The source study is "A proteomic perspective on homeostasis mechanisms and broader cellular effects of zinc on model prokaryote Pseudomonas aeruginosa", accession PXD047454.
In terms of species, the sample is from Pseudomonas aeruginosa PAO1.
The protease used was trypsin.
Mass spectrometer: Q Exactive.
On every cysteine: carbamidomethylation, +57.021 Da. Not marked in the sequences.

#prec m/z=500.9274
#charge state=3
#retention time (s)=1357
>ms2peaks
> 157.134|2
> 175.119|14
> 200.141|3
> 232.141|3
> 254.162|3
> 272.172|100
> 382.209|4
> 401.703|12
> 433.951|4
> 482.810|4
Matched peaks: 175.12 [y1], 272.17 [y2], 401.70 [b7++], 254.16 [y2-H2O], 157.13 [a2]
Interpretation: IAQHTHNLQADPR
Estimated probability: 0.90
Chemical formula: C63H101N23O20
Calculated monoisotopic mass: 1499.7593 Da
Explained intensity: 88%
Source protein: Uncharacterized protein (PA4388, Q9HW16)
Location: 54-66
Measured neutral mass: 1499.760 Da
Stretches of unproven order: I1-N7, L8-D11